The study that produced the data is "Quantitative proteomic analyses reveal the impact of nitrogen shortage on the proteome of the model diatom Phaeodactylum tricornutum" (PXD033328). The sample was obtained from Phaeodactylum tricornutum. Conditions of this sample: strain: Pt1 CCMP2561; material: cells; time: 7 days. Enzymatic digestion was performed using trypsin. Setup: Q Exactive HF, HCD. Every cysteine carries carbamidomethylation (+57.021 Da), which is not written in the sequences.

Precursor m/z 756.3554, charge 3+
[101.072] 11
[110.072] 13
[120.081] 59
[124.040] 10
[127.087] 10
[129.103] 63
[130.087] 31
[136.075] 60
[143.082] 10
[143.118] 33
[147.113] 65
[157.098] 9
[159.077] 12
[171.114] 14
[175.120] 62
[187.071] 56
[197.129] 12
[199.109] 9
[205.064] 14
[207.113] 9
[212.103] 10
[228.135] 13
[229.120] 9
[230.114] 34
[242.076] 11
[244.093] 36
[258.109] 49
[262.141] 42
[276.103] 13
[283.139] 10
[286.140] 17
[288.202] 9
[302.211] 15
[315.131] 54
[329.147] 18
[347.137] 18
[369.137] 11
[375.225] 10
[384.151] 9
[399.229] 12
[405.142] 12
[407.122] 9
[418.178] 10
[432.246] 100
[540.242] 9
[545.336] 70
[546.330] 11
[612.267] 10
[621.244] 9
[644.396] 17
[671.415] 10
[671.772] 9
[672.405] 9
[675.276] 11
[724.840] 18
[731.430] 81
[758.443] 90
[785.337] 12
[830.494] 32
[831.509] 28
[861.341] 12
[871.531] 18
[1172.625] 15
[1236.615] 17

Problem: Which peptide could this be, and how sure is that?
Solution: GEAM(ox)QAAADAVDSGM(ox)VSVIGLDK (99%)

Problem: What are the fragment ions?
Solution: immonium Q at 101.072, y1-H2O+ at 129.103, y1-NH3+ at 130.087, internal-AA at 143.082, internal-AV-CO at 143.118, y1+ at 147.113, a2+ at 159.077, internal-AV at 171.114, b2+ at 187.071, internal-GM(ox) at 205.064, internal-LD at 229.120, a3+ at 230.114, b3+ at 258.109, y2+ at 262.141, internal-M(ox)Q at 276.103, internal-DAV at 286.140, internal-AAAD at 329.147, internal-AM(ox)Q at 347.137, y3+ at 375.225, b4+ at 405.142, internal-DSGM(ox) at 407.122, internal-AM(ox)QA at 418.178, y4+ at 432.246, b6-CH4SO+ at 540.242, y5+ at 545.336, y6+ at 644.396, b7+ at 675.276, y7+ at 731.430, y8+ at 830.494, b9+ at 861.341, y12+ at 1236.615